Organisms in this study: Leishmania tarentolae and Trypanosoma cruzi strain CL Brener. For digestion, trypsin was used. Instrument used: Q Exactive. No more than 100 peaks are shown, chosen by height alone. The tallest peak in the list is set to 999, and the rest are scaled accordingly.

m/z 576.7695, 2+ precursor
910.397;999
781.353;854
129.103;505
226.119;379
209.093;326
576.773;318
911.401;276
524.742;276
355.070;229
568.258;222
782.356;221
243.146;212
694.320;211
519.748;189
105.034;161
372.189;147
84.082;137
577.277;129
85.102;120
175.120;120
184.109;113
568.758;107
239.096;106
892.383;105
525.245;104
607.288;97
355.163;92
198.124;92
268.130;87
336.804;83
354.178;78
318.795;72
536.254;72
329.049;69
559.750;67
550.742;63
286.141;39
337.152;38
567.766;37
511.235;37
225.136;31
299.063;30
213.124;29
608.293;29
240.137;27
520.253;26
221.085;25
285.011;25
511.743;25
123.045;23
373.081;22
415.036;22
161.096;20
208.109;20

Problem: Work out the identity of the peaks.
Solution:
mz,ion
175.120,y1
536.254,y4
607.288,y5
694.320,y6
781.353,y7
910.397,y8
519.748,y9++
243.146,b2
372.189,b3
892.383,y8-H2O
511.235,y9-NH3++
225.136,b2-H2O
226.119,b2-NH3
354.178,b3-H2O
355.163,b3-NH3
567.766,p-H2O++
568.258,p-NH3++
576.773,p++
84.082,imm. K-NH3
520.253,y9++ isotope
568.758,p-NH3++ isotope
577.277,p++ isotope
608.293,y5 isotope
782.356,y7 isotope
911.401,y8 isotope

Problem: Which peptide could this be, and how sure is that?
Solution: NKESSAMTER
Posterior probability: 0.99

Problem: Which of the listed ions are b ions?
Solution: b2 and b3.

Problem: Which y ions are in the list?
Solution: y1, y4, y5, y6, y7, y8 and y9.